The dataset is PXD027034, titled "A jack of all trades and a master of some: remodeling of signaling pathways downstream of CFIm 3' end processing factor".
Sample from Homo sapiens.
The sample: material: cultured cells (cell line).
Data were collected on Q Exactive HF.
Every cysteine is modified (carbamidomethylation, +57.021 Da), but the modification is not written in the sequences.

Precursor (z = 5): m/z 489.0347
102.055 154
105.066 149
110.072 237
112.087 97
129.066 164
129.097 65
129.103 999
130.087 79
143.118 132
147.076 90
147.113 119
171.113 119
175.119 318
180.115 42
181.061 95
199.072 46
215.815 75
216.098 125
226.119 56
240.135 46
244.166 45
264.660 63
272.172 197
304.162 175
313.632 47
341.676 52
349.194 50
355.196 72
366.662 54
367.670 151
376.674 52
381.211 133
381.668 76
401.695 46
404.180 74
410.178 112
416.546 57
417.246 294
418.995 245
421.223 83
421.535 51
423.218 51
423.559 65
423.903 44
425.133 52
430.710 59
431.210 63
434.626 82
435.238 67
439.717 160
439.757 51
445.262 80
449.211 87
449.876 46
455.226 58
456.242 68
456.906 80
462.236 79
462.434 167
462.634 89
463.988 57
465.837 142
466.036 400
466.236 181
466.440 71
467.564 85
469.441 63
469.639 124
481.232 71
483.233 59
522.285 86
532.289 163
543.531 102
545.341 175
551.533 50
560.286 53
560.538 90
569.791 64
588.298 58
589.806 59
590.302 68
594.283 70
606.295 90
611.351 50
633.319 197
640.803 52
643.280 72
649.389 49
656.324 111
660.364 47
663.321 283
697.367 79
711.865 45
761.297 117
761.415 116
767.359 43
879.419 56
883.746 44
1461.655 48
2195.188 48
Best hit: none found